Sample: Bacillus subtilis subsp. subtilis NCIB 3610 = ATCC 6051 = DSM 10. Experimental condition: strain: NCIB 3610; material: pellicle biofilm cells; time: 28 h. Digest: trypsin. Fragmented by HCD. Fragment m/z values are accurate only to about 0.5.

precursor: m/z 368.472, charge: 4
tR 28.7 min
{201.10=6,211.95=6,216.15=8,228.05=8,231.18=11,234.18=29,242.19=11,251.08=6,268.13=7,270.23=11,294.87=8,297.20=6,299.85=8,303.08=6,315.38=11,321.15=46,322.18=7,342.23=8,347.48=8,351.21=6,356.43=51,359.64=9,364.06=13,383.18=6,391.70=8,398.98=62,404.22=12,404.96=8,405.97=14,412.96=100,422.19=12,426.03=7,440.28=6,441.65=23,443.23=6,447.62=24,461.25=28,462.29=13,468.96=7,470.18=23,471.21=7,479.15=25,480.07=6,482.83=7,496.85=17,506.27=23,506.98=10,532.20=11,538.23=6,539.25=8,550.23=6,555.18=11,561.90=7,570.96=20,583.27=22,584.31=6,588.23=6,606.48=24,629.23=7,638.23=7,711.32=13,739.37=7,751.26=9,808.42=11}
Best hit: LKAELRLPAGTSSK
Confidence in the match: confident
Elemental formula: C64H115N19O20 | Theoretical neutral mass: 1469.8566 Da | Share of listed intensity explained: 43% | Bonds covered: 9 of 13 | Protein match: Uncharacterized protein YxbC (yxbC, P46327) | Precursor neutral mass: 1469.859 Da | Order not shown by the fragments: L1-K2, A3-L5, S13-K14
Peak identities: b7^2 412.96; b6^2 356.43; y3 321.15; y2 234.18; b8^2 or y5-H2O 461.25; y5 479.15; b9^2 496.85; b6 711.32; precursor-H2O^4 364.06; y4 422.19; y6-H2O 532.20; b5 555.18; b2 242.19; y2-H2O 216.15; y5 M+1 480.07; y3-H2O 303.08; y6 550.23; b5-NH3 538.23